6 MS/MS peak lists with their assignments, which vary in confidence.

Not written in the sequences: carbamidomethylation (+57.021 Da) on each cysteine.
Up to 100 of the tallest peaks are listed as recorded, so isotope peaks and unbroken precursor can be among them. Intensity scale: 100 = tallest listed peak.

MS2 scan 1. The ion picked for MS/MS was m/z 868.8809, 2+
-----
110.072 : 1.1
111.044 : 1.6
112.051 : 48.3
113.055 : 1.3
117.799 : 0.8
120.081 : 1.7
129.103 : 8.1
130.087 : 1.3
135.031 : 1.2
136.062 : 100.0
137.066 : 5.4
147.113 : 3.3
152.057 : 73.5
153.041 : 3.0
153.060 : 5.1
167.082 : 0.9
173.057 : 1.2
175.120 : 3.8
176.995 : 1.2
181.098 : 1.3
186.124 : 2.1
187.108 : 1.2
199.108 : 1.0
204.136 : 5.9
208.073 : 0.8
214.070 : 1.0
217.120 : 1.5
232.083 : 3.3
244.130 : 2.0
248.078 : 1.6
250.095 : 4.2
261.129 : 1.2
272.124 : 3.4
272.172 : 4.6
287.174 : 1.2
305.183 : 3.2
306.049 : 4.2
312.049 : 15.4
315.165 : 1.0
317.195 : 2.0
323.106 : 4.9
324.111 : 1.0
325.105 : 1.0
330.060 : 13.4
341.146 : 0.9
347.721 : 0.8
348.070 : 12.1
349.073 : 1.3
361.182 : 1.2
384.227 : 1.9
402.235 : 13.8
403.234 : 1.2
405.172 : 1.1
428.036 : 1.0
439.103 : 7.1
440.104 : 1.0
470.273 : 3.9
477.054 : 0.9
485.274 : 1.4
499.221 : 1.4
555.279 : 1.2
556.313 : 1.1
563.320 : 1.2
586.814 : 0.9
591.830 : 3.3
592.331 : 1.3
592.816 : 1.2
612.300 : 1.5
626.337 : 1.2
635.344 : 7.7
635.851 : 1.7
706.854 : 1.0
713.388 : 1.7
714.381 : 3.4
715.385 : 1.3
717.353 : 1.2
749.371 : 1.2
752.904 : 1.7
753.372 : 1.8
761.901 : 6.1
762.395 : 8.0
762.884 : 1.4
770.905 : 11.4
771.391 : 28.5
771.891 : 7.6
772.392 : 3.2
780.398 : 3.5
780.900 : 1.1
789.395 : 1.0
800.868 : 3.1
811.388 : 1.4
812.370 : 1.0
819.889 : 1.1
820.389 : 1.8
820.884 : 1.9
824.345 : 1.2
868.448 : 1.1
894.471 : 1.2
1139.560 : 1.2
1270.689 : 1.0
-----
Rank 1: DGVS[Phospho]GTISKGTAT[Phospho]PTGK (confidence 60%) / DGVSGT[Phospho]ISKGTAT[Phospho]PTGK (confidence 20%) / something else (confidence 20%)
Fragment annotation (first sequence):
129.103 y1-H2O
130.087 y1-NH3
147.113 y1
173.057 b2
186.124 y2-H2O
187.108 y2-NH3
204.136 y2
244.130 a3
272.124 b3
287.174 y3-H2O
305.183 y3
341.146 b4-H3PO4
384.227 y4-H2O
402.235 y4
485.274 y5-H3PO4
499.221 b6-H3PO4
556.313 y6-H3PO4
612.300 b7-H3PO4
714.381 y8-H3PO4
715.385 y8-H3PO4 M+1
812.370 y8
819.889 prec-H3PO4^2
820.389 prec-H3PO4^2 M+1
820.884 prec-H3PO4^2 M+2

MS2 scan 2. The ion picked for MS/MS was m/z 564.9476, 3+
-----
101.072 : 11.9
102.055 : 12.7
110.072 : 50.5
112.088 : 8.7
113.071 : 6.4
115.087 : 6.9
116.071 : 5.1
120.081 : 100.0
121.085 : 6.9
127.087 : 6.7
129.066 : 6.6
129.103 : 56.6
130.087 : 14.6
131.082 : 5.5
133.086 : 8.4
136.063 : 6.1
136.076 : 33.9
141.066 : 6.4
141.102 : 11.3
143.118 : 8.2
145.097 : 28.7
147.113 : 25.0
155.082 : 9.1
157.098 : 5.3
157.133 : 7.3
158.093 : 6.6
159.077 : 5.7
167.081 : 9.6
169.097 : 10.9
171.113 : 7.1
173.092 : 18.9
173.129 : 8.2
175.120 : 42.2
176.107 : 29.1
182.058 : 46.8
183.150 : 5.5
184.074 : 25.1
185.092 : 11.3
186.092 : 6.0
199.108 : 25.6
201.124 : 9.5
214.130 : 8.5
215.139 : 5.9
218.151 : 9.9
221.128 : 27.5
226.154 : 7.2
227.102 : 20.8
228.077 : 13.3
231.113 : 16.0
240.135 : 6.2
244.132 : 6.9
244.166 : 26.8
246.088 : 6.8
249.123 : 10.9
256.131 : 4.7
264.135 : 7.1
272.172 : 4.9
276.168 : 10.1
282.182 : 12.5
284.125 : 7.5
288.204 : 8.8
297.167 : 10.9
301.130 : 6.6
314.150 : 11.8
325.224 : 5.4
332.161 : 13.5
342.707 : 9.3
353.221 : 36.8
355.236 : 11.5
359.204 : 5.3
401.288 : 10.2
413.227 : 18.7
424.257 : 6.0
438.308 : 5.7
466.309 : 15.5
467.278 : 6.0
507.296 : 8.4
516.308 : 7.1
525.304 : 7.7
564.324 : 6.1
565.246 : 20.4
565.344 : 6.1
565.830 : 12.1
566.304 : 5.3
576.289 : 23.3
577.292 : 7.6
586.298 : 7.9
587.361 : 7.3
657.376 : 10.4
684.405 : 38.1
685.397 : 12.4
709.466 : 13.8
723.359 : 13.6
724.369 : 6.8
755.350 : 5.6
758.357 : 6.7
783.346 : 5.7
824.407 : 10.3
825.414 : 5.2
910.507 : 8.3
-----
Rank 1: SRTT[Phospho]TGVPEPADLLR (confidence 30%) / S[Phospho]RTTTGVPEPADLLR (confidence 25%) / SRTTT[Phospho]GVPEPADLLR (confidence 20%) / SRT[Phospho]TTGVPEPADLLR (confidence 20%)
Fragment annotation (first sequence):
102.055 E immonium
112.088 R-NH3 immonium
158.093 y1-NH3
175.120 y1
288.204 y2
342.707 y6^2
401.288 y3
516.308 y4
586.298 b6-H3PO4
587.361 y5
684.405 y6
755.350 a7
783.346 b7
910.507 y8

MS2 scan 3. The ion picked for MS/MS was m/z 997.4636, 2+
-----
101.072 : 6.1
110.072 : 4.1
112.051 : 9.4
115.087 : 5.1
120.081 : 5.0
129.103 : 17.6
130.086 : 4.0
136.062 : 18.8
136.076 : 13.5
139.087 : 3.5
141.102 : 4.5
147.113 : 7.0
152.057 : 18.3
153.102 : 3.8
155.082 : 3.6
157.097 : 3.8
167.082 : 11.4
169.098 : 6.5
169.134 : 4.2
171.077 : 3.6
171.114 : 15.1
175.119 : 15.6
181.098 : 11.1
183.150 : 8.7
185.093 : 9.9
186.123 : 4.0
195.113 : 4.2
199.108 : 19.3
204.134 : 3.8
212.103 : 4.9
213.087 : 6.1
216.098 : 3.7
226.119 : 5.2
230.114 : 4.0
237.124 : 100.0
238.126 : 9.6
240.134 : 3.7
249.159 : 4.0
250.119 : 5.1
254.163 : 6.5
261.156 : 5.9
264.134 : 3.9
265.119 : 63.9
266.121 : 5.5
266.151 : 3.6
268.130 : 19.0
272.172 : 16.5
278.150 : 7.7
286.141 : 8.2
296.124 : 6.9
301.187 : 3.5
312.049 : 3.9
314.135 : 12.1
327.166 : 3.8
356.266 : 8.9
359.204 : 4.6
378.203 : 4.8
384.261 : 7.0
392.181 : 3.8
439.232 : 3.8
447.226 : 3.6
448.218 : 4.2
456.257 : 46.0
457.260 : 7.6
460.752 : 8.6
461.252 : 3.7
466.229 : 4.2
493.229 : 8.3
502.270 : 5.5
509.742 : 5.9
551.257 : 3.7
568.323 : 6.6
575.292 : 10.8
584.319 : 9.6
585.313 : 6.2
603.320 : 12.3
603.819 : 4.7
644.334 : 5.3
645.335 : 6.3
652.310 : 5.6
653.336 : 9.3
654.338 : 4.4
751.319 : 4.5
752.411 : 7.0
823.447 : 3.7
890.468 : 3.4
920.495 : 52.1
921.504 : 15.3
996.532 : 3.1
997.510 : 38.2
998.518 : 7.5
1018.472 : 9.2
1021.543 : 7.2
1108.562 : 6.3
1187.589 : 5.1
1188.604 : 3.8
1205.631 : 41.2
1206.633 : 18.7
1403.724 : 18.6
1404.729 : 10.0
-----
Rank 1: TYIDPTPSTPAVS[Phospho]QPPSR (confidence 99%)
Modifications: phosphorylation on S13 | Molecular formula: C84H133N22O32P | Calculated monoisotopic mass: 1992.9194 Da | Mass error: -3.4 ppm | Order taken from the database: T1-Y2, P5-T6, P7-T9, P10-V12, P16-S17
Fragment annotation:
101.072 Q immonium
136.076 Y immonium
141.102 int. PA-CO
157.097 int. PS-CO
167.082 int. PS-H2O
169.098 int. PA
171.114 int. AV
175.119 y1
181.098 int. PT-H2O
185.093 int. PS
195.113 int. PP
199.108 int. PT
213.087 int. DP
226.119 int. QP
237.124 a2
238.126 a2 M+1
265.119 b2
266.121 b2 M+1
268.130 int. TPS-H2O
286.141 int. TPS
296.124 int. DPT-H2O
314.135 int. DPT
359.204 y3
378.203 b3
392.181 int. YID
439.232 y4-NH3
456.257 y4
457.260 y4 M+1
460.752 y9-H3PO4^2
461.252 y9-H3PO4^2 M+1
493.229 b4
509.742 y9^2
551.257 y10-H2O^2
584.319 y5
603.320 y12-H3PO4^2
603.819 y12-H3PO4^2 M+1
652.310 y12^2
653.336 y6-H3PO4
654.338 y6-H3PO4 M+1
751.319 y6
752.411 y7-H3PO4
823.447 y8-H3PO4
920.495 y9-H3PO4
921.504 y9-H3PO4 M+1
1018.472 y9
1021.543 y10-H3PO4
1108.562 y11-H3PO4
1205.631 y12-H3PO4
1206.633 y12-H3PO4 M+1
1403.724 y14-H3PO4
1404.729 y14-H3PO4 M+1

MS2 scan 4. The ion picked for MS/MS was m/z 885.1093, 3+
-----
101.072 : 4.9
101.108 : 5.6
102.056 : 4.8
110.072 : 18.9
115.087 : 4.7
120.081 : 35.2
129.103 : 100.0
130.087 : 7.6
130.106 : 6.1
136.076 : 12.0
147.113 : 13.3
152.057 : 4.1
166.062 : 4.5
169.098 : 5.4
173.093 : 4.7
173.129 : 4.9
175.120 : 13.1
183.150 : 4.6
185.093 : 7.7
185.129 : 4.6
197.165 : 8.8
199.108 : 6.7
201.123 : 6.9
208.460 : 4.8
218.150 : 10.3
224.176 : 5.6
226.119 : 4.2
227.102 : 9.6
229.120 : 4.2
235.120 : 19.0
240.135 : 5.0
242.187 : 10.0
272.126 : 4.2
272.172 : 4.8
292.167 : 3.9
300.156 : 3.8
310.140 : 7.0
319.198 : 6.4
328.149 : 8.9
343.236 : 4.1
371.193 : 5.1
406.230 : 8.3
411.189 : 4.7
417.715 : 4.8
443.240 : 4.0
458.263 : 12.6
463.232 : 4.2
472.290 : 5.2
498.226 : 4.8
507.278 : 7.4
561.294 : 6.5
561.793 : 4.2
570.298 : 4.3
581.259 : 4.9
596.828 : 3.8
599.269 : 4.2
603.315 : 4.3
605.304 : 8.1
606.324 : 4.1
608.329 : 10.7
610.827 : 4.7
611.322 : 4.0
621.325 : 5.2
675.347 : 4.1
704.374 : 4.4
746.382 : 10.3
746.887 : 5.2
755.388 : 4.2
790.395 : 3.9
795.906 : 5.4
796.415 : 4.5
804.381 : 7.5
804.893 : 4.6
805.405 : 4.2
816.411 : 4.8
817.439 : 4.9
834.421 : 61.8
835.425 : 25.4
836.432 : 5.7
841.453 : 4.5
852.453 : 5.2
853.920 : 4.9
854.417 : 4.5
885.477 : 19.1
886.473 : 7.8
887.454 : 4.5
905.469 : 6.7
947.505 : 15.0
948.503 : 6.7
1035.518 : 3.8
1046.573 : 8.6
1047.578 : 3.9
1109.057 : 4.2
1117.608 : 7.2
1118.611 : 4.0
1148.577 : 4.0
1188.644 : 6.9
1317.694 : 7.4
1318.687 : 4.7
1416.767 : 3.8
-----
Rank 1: KLTDYKSS[Phospho]PHVEAAVIPETTSTAK (confidence 70%) / KLTDYKS[Phospho]SPHVEAAVIPETTSTAK (confidence 30%)
Fragment annotation (first sequence):
101.108 a1
102.056 E immonium
110.072 H immonium
129.103 y1-H2O
130.087 y1-NH3
130.106 y1-H2O M+1
136.076 Y immonium
147.113 y1
173.093 int. TA
199.108 int. PE-CO
201.123 y2-NH3
218.150 y2
224.176 b2-H2O
227.102 int. PE
229.120 int. VE
235.120 int. PH
242.187 b2
272.126 int. EAA
292.167 int. YK
300.156 int. VEA
310.140 int. PET-H2O
319.198 y3
328.149 int. PET
343.236 b3
371.193 int. VEAA
406.230 y4
417.715 y8^2
458.263 b4
463.232 int. PHVE
507.278 y5
570.298 b10-H3PO4^2
603.315 b5-H2O
605.304 int. PHVEAA
608.329 y6
621.325 b5
755.388 b14-H3PO4^2
804.381 b14^2
816.411 y8-H2O
817.439 y16-NH3^2
834.421 y8
835.425 y8 M+1
836.432 y8 M+2
852.453 prec-H3PO4^3
853.920 b15^2
854.417 b15^2 M+1
905.469 b8-H3PO4
947.505 y9
948.503 y9 M+1
1046.573 y10
1047.578 y10 M+1
1117.608 y11
1118.611 y11 M+1
1188.644 y12
1317.694 y13
1318.687 y13 M+1
1416.767 y14

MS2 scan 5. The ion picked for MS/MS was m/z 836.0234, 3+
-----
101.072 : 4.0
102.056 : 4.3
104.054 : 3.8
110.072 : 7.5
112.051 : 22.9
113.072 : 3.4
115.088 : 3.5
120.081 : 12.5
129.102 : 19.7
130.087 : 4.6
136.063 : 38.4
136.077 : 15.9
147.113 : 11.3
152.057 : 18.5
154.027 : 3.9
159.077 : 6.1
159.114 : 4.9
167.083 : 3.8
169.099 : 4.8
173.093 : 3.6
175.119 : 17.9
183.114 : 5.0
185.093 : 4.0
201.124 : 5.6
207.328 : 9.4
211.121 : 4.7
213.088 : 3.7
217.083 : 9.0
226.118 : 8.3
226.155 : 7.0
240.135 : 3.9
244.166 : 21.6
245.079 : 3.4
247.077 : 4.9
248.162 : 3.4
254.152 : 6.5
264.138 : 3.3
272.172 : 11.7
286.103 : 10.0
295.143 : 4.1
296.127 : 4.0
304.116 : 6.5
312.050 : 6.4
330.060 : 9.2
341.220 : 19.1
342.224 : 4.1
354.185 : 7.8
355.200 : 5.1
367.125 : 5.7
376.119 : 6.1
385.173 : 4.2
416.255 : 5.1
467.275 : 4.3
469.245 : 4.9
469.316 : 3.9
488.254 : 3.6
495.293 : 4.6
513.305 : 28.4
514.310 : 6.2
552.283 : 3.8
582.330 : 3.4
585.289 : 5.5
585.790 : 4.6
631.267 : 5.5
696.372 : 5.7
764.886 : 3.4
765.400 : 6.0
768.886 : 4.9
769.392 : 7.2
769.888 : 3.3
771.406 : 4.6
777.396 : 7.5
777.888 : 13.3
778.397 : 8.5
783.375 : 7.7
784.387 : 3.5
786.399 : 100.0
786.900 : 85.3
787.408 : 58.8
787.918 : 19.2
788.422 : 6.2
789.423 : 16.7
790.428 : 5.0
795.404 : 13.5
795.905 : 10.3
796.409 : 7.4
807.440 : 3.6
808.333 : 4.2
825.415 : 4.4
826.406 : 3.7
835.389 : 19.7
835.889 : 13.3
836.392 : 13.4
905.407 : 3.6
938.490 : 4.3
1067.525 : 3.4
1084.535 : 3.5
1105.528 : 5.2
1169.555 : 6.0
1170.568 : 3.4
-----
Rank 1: AST[Phospho]PDKQPPSSFM[Oxidation]LENS[Phospho]PPATK (confidence 85%) / something else (confidence 15%)
Modifications: phosphorylation on T3, oxidation on M13 and phosphorylation on S17 | Molecular formula: C101H162N26O42P2S | Calculated monoisotopic mass: 2505.0536 Da | Mass error: -2.1 ppm | Order taken from the database: A1-S2, T3-Q7, P8-S17, P19-A20
Fragment annotation:
101.072 Q immonium
102.056 E immonium
104.054 M immonium
120.081 F immonium
129.102 y1-H2O
130.087 y1-NH3
147.113 y1
159.077 b2
248.162 y2
416.255 y4
495.293 y5-H2O
513.305 y5
514.310 y5 M+1
582.330 y6-H3PO4
696.372 y7-H3PO4
808.333 b7
825.415 y8-H3PO4
905.407 y16-NH3^2
938.490 y9-H3PO4

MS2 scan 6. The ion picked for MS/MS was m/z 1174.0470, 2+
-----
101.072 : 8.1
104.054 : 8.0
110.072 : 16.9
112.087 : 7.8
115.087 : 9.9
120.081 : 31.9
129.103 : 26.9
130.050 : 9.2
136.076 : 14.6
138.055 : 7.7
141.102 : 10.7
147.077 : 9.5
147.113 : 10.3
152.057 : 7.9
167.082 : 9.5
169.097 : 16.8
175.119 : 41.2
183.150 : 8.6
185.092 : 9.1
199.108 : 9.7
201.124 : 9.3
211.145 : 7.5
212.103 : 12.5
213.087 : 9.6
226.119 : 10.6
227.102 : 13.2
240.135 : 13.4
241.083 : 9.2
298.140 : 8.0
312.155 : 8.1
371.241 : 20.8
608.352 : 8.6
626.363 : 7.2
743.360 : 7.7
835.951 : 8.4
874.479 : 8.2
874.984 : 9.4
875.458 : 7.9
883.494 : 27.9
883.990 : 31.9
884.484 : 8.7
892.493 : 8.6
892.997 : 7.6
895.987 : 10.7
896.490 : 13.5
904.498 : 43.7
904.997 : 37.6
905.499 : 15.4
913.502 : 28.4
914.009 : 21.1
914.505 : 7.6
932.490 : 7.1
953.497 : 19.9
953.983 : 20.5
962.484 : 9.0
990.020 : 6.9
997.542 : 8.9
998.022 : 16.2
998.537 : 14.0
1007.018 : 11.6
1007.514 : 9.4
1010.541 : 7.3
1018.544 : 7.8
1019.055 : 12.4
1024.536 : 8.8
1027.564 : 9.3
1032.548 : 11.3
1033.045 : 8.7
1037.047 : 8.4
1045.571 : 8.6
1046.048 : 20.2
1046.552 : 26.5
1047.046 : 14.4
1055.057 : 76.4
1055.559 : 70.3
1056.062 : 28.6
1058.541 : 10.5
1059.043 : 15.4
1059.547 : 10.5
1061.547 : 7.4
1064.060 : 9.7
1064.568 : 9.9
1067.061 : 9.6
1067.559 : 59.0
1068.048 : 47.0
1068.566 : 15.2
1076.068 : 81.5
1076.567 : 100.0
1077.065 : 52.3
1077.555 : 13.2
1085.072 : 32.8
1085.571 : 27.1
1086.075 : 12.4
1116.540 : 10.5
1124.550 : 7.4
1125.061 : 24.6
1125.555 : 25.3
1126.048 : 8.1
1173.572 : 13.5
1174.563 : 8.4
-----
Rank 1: DIDHGMISVRPPS[Phospho]RPAS[Phospho]PVR (confidence 75%) / DIDHGMIS[Phospho]VRPPS[Phospho]RPASPVR (confidence 5%) / DIDHGMIS[Phospho]VRPPSRPAS[Phospho]PVR (confidence 5%)
Fragment annotation (first sequence):
104.054 M immonium
110.072 H immonium
112.087 R-NH3 immonium
175.119 y1
201.124 a2
371.241 y3
608.352 y6-H3PO4
953.497 y17-H3PO4^2
1067.559 y19-H3PO4^2
1116.540 y19^2
1124.550 b10
1125.061 prec-H3PO4^2
1125.555 prec-H3PO4^2 M+1
1126.048 prec-H3PO4^2 M+2

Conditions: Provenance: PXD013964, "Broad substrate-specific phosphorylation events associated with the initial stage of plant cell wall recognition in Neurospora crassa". Sample origin: Neurospora crassa. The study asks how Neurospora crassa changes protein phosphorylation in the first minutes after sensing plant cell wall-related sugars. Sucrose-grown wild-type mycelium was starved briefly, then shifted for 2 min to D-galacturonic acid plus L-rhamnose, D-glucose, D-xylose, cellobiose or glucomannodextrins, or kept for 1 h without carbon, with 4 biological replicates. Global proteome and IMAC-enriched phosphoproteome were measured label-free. The peptides result from digestion with trypsin. These spectra were measured on Q Exactive.